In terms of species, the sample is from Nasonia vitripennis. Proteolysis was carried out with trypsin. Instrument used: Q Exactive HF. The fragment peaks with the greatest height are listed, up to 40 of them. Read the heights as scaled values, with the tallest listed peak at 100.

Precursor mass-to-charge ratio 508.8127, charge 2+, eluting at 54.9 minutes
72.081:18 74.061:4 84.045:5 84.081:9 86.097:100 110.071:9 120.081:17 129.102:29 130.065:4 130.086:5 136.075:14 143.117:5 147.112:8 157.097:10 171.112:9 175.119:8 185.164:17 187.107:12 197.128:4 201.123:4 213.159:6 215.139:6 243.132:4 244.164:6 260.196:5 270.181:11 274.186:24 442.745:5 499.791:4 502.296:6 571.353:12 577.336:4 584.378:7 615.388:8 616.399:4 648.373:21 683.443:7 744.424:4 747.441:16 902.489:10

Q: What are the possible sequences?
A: GVIVAM[+15.9949]GILK
Confidence: near certain, 99%

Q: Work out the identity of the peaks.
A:
  147.112 y1
  260.196 y2
  577.336 y5
  648.373 y6
  747.441 y7
  157.097 b2
  270.181 b3
  130.086 y1-NH3
  584.378 y6-CH4SO
  683.443 y7-CH4SO
  129.102 a2
  143.117 int VA-CO
  171.112 int VA
  185.164 int VI-CO
  213.159 int VI
  72.081 imm V
  84.081 imm K-NH3
  86.097 imm L/I

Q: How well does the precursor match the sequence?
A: By calculation the m/z is 508.8123, which means an error of +0.8 ppm.

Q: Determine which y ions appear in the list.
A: y1, y2, y5, y6 and y7.

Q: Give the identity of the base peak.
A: At m/z 86.097 the ion is imm L/I, which denotes the immonium ion of leucine or isoleucine.

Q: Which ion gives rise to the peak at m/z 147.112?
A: m/z 147.112 is due to y1, that is, the last residue (K), charge 1+.